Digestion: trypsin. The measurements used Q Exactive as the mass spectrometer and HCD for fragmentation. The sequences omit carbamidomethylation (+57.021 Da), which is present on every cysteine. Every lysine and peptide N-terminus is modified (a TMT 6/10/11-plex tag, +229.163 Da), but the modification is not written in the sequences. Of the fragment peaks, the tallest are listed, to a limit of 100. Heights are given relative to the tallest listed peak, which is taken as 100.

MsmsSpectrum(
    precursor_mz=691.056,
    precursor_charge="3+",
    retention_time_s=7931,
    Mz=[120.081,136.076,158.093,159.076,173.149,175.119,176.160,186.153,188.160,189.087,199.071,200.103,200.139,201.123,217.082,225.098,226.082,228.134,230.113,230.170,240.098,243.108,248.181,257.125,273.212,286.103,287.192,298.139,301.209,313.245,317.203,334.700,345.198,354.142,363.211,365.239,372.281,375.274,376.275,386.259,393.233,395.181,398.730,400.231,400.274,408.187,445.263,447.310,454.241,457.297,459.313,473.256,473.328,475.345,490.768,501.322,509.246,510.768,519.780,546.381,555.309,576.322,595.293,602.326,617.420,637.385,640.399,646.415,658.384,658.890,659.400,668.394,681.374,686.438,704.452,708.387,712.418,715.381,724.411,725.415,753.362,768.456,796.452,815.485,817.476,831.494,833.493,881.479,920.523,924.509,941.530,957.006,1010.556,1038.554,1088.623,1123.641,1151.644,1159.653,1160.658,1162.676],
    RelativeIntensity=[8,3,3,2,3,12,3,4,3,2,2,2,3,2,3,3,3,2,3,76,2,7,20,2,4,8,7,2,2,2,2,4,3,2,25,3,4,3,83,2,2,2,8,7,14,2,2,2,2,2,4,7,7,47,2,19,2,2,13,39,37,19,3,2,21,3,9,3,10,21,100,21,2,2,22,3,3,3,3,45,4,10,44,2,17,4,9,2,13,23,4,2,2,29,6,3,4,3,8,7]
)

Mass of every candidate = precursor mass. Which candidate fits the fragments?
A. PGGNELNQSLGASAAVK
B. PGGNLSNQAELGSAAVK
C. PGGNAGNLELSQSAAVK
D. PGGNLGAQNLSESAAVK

Final answer: D, PGGNLGAQNLSESAAVK. b and y ions that find a matching peak: 6 for A, 7 for B, 6 for C and 14 for D.

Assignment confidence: 98%
Peak labels:
| m/z | ion |
|---|---|
| 376.28 | y1 |
| 475.35 | y2 |
| 546.38 | y3 |
| 617.42 | y4 |
| 704.45 | y5 |
| 833.49 | y6 |
| 920.52 | y7 |
| 555.31 | b4 |
| 668.39 | b5 |
| 725.42 | b6 |
| 796.45 | b7 |
| 924.51 | b8 |
| 1038.55 | b9 |
| 1151.64 | b10 |
| 686.44 | y5-H2O |
| 815.49 | y6-H2O |
| 708.39 | b6-NH3 |
| 640.40 | a5 |
| 768.46 | a7 |
| 1010.56 | a9 |
| 1123.64 | a10 |
| 159.08 | internal SA |
| 189.09 | internal SE-CO |
| 199.07 | internal SE-H2O |
| 200.10 | internal AQ |
| 200.14 | internal NL-CO |
| 201.12 | internal LS |
| 217.08 | internal SE |
| 228.13 | internal NL |
| 230.11 | internal SAA |
| 243.11 | internal QN |
| 257.13 | internal GAQ |
| 230.17 | whole tag |